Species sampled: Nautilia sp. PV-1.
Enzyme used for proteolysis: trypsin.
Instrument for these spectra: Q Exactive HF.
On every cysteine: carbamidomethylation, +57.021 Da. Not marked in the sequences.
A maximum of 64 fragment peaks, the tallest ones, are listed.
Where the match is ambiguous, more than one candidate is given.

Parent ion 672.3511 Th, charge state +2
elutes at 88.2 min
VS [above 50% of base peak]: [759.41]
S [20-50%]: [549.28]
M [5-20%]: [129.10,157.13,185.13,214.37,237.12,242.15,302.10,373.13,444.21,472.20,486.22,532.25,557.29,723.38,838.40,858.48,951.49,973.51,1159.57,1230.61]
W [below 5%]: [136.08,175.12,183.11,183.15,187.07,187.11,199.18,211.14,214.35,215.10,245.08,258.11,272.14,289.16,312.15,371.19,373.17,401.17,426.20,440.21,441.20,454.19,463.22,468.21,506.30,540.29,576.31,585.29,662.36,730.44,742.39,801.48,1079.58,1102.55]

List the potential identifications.
TYKLDFISSNR
Assignment confidence: 99%
Other contenders: nothing close

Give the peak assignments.
- 838.40: y7
- 951.49: y8
- 237.12: a2
- 723.38: y6
- 1079.58: y9
- 175.12: y1
- 540.29: y9²⁺
- 506.30: b4
- 272.14: y2-NH3
- 136.08: Y immonium
- 463.22: y4
- 576.31: y5
- 289.16: y2

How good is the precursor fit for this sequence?
The m/z should be 672.3513 in theory, so the error is -0.3 ppm.

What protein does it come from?
General secretory pathway protein D (NAMH_1263, B9L5L8, Nautilia profundicola), residues 109 to 119.

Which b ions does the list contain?
b4.

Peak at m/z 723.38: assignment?
At m/z 723.38 the ion is y6, which denotes the last 6 residues (FISSNR), charge 1+.